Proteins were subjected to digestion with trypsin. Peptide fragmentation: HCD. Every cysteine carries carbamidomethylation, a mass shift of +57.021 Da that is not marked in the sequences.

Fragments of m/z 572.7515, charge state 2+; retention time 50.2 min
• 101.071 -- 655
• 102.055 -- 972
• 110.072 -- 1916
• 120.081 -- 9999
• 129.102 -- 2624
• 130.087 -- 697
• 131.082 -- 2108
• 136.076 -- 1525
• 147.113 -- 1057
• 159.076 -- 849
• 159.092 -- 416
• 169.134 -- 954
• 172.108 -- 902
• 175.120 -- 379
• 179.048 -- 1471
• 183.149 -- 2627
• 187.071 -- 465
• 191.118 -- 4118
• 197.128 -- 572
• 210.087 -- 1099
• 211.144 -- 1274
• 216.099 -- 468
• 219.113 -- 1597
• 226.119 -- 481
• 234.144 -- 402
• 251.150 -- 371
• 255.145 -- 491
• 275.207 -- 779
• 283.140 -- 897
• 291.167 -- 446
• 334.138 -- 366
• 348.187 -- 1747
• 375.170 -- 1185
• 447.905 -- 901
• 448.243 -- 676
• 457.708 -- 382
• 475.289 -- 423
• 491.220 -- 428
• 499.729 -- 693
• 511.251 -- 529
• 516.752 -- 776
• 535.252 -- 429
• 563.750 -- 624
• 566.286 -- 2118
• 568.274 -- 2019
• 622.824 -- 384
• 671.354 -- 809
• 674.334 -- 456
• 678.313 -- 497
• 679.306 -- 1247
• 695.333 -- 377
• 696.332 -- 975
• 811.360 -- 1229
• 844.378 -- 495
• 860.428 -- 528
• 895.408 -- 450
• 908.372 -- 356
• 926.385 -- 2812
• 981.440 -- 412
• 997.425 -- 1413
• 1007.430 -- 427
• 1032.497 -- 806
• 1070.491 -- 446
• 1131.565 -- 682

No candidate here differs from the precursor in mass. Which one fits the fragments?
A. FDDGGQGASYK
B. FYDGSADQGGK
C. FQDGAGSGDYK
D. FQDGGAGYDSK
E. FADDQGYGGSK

Select E (FADDQGYGGSK).

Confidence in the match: 0.99
Annotation: F immonium at 120.081 | a2 at 191.118 | y9 at 926.385 | y1-H2O at 129.102 | y6 at 568.274 | y4 at 348.187 | b2 at 219.113 | Y immonium at 136.076 | y10 at 997.425 | y7-NH3 at 679.306 | y8 at 811.360 | y1 at 147.113 | y7 at 696.332 | int AD-CO at 159.076 | y1-NH3 at 130.087 | Q immonium at 101.071 | y5 at 511.251 | int AD at 187.071 | y3 at 291.167 | y2 at 234.144 | b3 at 334.138 | y9-H2O at 908.372